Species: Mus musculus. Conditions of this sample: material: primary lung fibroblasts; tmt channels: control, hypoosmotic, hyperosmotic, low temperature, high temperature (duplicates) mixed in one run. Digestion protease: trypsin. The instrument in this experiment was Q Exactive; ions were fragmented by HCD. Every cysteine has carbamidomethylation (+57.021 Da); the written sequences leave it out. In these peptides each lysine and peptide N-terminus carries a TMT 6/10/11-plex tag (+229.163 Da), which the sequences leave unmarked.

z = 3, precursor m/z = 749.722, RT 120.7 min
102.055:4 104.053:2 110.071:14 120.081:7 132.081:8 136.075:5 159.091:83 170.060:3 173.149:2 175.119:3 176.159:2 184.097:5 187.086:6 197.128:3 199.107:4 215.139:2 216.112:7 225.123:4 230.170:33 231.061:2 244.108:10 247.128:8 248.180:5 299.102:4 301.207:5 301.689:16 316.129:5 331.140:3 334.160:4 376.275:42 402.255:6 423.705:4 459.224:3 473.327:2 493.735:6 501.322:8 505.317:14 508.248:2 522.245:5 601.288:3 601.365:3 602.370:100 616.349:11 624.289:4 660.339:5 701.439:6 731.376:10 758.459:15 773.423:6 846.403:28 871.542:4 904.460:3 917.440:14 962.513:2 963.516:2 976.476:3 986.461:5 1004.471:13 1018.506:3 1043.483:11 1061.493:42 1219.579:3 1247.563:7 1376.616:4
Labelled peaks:
* 376.275 = y1 +K
* 505.317 = y2 +E
* 602.370 = y3 +P
* 301.689 = y3 2+
* 701.439 = y4 +V
* 758.459 = y5 +G
* 871.542 = y6 +L
* 301.207 = b1 +A
* 402.255 = b2 +T
* 501.322 = b3 +V
* 616.349 = b4 +D
* 731.376 = b5 +D
* 846.403 = b6 +D
* 917.440 = b7 +A
* 1004.471 = b8 +S
* 1061.493 = b9 +G
* 1247.563 = b10 +W
* 1376.616 = b11 +E
* 986.461 = b8-H2O
* 1043.483 = b9-H2O
* 473.327 = a3
* 976.476 = a8
* 1219.579 = a10
* 197.128 = int(VP)
* 216.112 = int(GW-CO)
* 231.061 = int(DD)
* 244.108 = int(GW)
* 316.129 = int(WE)
* 331.140 = int(SGW)
* 102.055 = E immonium
* 159.091 = W immonium
* 230.170 = intact tag
Best candidate: ATVDDDASGWELGVPEK [0.99]
Chemical formula: C93[13C]8H157N21[15N]2O34
Calculated mass: 2246.1472 Da
Intensity explained: 79%
Observed mass: 2246.144 Da
Stretches of unproven order: none